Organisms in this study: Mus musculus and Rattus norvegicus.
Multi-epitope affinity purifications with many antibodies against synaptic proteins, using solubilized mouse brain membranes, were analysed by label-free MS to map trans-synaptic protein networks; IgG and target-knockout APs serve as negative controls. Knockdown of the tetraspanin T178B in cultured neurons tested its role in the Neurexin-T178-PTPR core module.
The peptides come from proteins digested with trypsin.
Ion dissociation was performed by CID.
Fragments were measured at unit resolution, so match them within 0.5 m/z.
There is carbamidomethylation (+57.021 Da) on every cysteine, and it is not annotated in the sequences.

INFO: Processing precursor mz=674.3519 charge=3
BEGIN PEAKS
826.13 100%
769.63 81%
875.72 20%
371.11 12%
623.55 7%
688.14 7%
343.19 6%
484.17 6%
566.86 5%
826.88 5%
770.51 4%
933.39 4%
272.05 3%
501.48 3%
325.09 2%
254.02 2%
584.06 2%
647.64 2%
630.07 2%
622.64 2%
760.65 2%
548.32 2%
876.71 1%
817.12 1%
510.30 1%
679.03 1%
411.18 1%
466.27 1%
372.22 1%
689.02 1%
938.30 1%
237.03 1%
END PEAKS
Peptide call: (fo)-QDVIYELIQTELHHVR
P(correct): 85%
Modified residues: formylation on the N-terminus | Formula: C90H141N25O28 | Calculated mass: 2020.0378 Da | Explained intensity: 87% | Cleavages seen: 7 of 15 | Order not shown by the fragments: Q1-D2, I8-L12, H13-R16
Peak assignments: 548.32 [y4], 566.86 [y9++], 623.55 [y10++], 688.14 [y11++], 769.63 [y12++], 826.13 [y13++], 875.72 [y14++], 584.06 [y14+++], 272.05 [b2], 371.11 [b3], 484.17 [b4], 254.02 [b2-H2O], 343.19 [a3], 372.22 [b3 M+1]